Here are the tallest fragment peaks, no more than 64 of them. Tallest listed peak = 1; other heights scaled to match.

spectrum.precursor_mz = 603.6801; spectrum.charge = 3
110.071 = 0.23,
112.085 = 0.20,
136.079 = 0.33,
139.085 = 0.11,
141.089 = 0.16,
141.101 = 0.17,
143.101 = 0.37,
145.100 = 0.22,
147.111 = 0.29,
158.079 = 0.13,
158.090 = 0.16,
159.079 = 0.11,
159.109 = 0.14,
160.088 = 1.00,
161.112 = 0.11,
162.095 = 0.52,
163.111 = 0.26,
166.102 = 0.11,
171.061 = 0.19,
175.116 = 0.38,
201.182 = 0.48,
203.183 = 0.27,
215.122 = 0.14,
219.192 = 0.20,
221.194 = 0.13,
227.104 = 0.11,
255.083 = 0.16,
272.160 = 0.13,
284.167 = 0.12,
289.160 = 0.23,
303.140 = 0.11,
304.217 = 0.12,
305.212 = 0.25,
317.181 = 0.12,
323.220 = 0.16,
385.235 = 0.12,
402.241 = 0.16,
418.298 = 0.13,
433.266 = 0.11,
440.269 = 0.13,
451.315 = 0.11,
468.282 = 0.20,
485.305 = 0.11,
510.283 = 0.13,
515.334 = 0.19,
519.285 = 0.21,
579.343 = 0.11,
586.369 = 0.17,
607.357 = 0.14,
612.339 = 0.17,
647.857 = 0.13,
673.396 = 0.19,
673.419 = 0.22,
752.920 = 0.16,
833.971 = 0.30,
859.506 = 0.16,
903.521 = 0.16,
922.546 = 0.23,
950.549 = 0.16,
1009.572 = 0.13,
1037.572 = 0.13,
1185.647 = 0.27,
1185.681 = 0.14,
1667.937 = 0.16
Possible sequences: {"(itraq8)-YRPASASVSALIGGR": "99%"}
Chemical formula: C72[13C]7H133N24[15N]O23; Mass error: -1.5 ppm; Backbone bonds with an ion: 10 of 14; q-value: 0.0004; Protein match: Crk protein (Crk, Q8JZR2); Precursor neutral mass: 1808.018 Da; Stretches of unproven order: P3-A6
Explained peaks:
110.071 = 0.23 "n/a",
112.085 = 0.20 "n/a",
136.079 = 0.33 "Imm-Y",
139.085 = 0.11 "n/a",
141.089 = 0.16 "n/a",
141.101 = 0.17 "n/a",
143.101 = 0.37 "n/a",
145.100 = 0.22 "n/a",
147.111 = 0.29 "n/a",
158.079 = 0.13 "n/a",
158.090 = 0.16 "y(1)-NH3",
159.079 = 0.11 "n/a",
159.109 = 0.14 "n/a",
160.088 = 1.00 "n/a",
161.112 = 0.11 "n/a",
162.095 = 0.52 "n/a",
163.111 = 0.26 "n/a",
166.102 = 0.11 "n/a",
171.061 = 0.19 "n/a",
175.116 = 0.38 "y(1)",
201.182 = 0.48 "n/a",
203.183 = 0.27 "n/a",
215.122 = 0.14 "n/a",
219.192 = 0.20 "n/a",
221.194 = 0.13 "n/a",
227.104 = 0.11 "n/a",
255.083 = 0.16 "n/a",
272.160 = 0.13 "SAL internal",
284.167 = 0.12 "n/a",
289.160 = 0.23 "y(3)",
303.140 = 0.11 "n/a",
304.217 = 0.12 "n/a",
305.212 = 0.25 "tag ion",
317.181 = 0.12 "n/a",
323.220 = 0.16 "n/a",
385.235 = 0.12 "n/a",
402.241 = 0.16 "y(4)",
418.298 = 0.13 "n/a",
433.266 = 0.11 "n/a",
440.269 = 0.13 "n/a",
451.315 = 0.11 "n/a",
468.282 = 0.20 "b(1)",
485.305 = 0.11 "n/a",
510.283 = 0.13 "b(7)-H2O^2",
515.334 = 0.19 "y(5)",
519.285 = 0.21 "b(7)^2",
579.343 = 0.11 "n/a",
586.369 = 0.17 "y(6)",
607.357 = 0.14 "b(2)-NH3",
612.339 = 0.17 "b(9)^2",
647.857 = 0.13 "b(10)^2",
673.396 = 0.19 "y(7)",
673.419 = 0.22 "n/a",
752.920 = 0.16 "n/a",
833.971 = 0.30 "n/a",
859.506 = 0.16 "y(9)",
903.521 = 0.16 "n/a",
922.546 = 0.23 "a(6)",
950.549 = 0.16 "b(6)",
1009.572 = 0.13 "a(7)",
1037.572 = 0.13 "b(7)",
1185.647 = 0.27 "y(13)",
1185.681 = 0.14 "n/a",
1667.937 = 0.16 "n/a"

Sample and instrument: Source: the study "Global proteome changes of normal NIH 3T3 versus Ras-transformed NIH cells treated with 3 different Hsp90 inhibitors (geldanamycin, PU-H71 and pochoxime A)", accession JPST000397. Sample: Mus musculus. Recorded for this sample: material: cultured fibroblast cells; time: 24 h treatment; medium: DMEM with 10% fetal bovine serum; mixed in run: normal NIH-3T3 and Ras-transformed NIH-3T3 cells treated with vehicle (DMSO), geldanamycin, PU-H71 or pochoxime A. Cleavage enzyme: trypsin. Spectra were acquired on TripleTOF 5600.